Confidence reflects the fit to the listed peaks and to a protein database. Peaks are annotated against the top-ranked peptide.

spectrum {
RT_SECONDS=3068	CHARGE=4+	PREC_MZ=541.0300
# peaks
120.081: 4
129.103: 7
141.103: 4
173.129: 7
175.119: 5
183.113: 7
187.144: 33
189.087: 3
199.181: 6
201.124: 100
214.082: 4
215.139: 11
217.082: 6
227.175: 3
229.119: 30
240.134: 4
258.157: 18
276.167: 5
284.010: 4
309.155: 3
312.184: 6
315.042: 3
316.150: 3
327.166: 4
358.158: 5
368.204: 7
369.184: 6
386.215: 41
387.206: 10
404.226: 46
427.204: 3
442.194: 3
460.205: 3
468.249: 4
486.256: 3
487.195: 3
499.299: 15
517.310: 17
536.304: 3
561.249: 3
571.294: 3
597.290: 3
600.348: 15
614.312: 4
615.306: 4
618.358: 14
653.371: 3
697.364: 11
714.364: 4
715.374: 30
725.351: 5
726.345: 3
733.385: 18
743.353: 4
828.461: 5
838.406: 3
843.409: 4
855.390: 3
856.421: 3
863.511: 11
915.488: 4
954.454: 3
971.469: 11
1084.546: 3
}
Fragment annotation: y1 +R = 175.119, y2 +T = 276.167, y3 +Q = 404.226, y4 +L = 517.310, y5 +T = 618.358, y6 +D = 733.385, b2 +DL = 229.119, b3 +E = 358.158, b6 +EKV = 714.364, b7 +E = 843.409, b8 +Q = 971.469, b9 +L = 1084.546, b10^2 +G = 571.294, y2-H2O = 258.157, y3-H2O = 386.215, y4-H2O = 499.299, y5-H2O = 600.348, y6-H2O = 715.374, y7-H2O = 828.461, y8-H2O = 915.488, b5-H2O = 597.290, a2 = 201.124, TL-CO internal = 187.144, DT-CO internal = 189.087, TL internal = 215.139, DT internal = 217.082, SLD internal = 316.150, EEKV internal = 486.256
Interpretation: DLEEKVEQLGSSLDTLQTR, probability 99%
Molecular formula: C90H153N25O36
Calculated mass: 2160.0910 Da
Precursor error: -0.1 ppm
Share of listed intensity explained: 73%
Backbone bonds with an ion: 13 of 18
Protein match: Cyclic nucleotide-gated channel alpha-3 (CNGA3, Q16281)
Species: Homo sapiens
Measured neutral mass: 2160.091 Da

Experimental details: Source species: Homo sapiens. The peptides result from digestion with trypsin. Note that fragmentation was by HCD.